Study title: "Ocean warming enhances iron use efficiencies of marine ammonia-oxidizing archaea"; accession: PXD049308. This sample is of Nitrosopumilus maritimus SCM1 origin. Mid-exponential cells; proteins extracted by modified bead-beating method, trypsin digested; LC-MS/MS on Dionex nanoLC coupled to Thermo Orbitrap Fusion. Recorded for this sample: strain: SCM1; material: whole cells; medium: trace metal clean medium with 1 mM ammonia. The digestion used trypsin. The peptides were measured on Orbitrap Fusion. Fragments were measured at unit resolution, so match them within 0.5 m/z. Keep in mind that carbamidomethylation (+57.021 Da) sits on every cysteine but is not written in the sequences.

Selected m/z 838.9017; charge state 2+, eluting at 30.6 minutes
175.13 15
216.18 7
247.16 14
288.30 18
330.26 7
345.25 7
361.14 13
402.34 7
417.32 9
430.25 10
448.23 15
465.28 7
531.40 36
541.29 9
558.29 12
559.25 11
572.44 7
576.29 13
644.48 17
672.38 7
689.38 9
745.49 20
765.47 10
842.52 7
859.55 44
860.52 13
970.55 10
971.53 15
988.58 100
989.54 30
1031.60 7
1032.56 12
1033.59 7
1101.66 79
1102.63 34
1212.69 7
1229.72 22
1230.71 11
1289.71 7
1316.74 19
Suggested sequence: MDNSQIENTINEIR [99%]
PTMs: none; Cleavages seen: 12 of 13; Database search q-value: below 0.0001; Neutral mass: 1675.789 Da; Stretches of unproven order: M1-D2
Identified fragments:
175.13 → y1
288.30 → y2
417.32 → y3
531.40 → y4
644.48 → y5
745.49 → y6
859.55 → y7
988.58 → y8
1101.66 → y9
1229.72 → y10
1316.74 → y11
247.16 → b2
361.14 → b3
448.23 → b4
576.29 → b5
689.38 → b6
842.52 → y7-NH3
970.55 → y8-H2O
971.53 → y8-NH3
1212.69 → y10-NH3
430.25 → b4-H2O
558.29 → b5-H2O
672.38 → b6-NH3
860.52 → y7 iso1
989.54 → y8 iso1
1102.63 → y9 iso1
1230.71 → y10 iso1